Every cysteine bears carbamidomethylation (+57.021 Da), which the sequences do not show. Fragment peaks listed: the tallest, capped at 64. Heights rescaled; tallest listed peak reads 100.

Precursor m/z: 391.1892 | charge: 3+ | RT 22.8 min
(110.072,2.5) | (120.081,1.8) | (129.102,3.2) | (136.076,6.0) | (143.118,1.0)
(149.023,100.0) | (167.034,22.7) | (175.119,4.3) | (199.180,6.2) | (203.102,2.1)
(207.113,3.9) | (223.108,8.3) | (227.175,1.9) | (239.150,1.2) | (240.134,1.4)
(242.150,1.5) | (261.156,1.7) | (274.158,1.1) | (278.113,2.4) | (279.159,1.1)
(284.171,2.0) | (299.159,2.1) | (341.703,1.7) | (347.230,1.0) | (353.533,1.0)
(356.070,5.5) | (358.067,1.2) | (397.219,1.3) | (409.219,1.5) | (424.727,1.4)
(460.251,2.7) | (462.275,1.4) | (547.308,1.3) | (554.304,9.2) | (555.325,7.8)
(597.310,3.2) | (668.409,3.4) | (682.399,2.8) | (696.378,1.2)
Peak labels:
* 175.119 = y1 +R
* 460.251 = y4 +AVD
* 597.310 = y5 +H
* 299.159 = y5^2
* 696.378 = y6 +V
* 203.102 = a2
* 110.072 = imm. H
Top hit: TENMVHAVDR (confidence 90%)
Molecular formula: C47H78N16O17S | Share of listed intensity explained: 8% | Bonds covered: 4 of 9 | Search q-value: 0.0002 | Species: Phaffia rhodozyma

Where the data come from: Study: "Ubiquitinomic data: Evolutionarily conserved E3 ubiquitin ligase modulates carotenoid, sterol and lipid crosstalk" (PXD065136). Origin (species): Phaffia rhodozyma. Experimental condition: strain: CBS 6938; genotype: wild type; material: cells; time: 12 h culture; extract: K-ε-GG ubiquitin remnant peptide enrichment. The proteins underwent trypsin digestion. For these measurements the instrument was Q Exactive HF-X and fragmentation was done by HCD.